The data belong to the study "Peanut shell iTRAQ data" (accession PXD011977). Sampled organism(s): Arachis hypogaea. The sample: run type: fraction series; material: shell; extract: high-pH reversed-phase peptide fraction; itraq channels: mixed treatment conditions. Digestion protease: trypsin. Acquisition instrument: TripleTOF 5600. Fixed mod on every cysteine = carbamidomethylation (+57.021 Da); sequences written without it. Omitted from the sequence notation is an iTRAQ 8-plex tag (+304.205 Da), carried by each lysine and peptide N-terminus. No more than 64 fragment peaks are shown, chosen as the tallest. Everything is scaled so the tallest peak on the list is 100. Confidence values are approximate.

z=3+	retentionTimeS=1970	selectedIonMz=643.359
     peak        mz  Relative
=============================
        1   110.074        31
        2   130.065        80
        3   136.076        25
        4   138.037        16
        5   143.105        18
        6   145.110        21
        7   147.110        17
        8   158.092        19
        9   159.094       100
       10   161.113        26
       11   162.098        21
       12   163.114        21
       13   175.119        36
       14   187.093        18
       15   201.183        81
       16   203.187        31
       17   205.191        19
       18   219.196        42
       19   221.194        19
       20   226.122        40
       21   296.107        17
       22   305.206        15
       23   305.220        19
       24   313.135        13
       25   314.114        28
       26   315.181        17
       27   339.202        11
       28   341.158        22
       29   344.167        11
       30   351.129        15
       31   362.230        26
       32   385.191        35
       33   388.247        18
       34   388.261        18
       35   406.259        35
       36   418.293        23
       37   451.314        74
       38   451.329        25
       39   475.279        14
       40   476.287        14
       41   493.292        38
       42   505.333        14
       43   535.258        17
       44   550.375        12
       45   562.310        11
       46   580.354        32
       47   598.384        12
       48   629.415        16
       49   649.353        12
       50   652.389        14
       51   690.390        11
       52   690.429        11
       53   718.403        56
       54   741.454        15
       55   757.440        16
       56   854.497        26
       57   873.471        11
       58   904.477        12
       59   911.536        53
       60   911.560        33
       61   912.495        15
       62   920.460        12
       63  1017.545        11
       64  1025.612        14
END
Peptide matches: {"TSPQWLGPQIEVIR": "99%"}
Calculated monoisotopic mass: 1927.0834 Da
Matched intensity: 23%
Bond coverage: 6 of 13
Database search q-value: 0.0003
Neutral mass: 1927.055 Da
Residues the ladder does not order: P3-Q4, G7-I13
Ion assignments: 175.119 is y1 | 911.536 is y8 | 406.259 is b1 | 493.292 is b2 | 718.403 is b4 | 904.477 is b5 | 158.092 is y1-NH3 | 475.279 is b2-H2O | 339.202 is int. PQI | 159.094 is immonium W